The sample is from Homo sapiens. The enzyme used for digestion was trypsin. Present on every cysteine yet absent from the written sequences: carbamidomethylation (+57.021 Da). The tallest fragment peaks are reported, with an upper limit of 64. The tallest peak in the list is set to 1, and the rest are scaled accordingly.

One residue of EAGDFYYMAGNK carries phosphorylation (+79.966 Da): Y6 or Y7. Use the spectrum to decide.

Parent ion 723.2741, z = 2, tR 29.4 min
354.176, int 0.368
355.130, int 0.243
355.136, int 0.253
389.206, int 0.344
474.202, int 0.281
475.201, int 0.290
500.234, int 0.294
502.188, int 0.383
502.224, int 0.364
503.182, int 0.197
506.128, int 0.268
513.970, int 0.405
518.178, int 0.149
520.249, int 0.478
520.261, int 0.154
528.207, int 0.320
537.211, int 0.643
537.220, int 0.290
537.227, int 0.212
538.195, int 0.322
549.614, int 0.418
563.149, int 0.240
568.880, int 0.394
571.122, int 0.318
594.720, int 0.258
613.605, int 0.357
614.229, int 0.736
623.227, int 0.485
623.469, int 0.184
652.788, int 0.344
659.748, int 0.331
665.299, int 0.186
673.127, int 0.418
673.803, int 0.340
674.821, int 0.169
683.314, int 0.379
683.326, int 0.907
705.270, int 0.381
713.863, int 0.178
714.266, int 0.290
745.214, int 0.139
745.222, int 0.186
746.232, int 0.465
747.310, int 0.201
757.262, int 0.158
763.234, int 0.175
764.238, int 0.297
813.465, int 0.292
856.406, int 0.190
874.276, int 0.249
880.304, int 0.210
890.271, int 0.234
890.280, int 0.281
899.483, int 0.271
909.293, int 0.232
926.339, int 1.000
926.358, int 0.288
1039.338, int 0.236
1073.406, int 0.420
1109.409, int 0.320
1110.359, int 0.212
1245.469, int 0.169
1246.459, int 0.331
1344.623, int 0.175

It is on Y6, making the peptide EAGDFY(ph)YMAGNK. Ion(s) y6 at 683.314 and b6 at 763.234: match for Y6, no match for Y7.

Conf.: secure, 99%
What each peak is: 389.206 [y4], 520.249 [y5], 683.314 [y6], 926.339 [y7], 1073.406 [y8], 537.211 [y8++], 594.720 [y9++], 1245.469 [y10], 623.227 [y10++], 763.234 [b6], 614.229 [y10-H2O++], 502.188 [b5-H2O], 745.222 [b6-H2O], 1110.359 [b9-H2O], 714.266 [parent-H2O++], 506.128 [int. DFY(ph)], 563.149 [int. GDFY(ph)]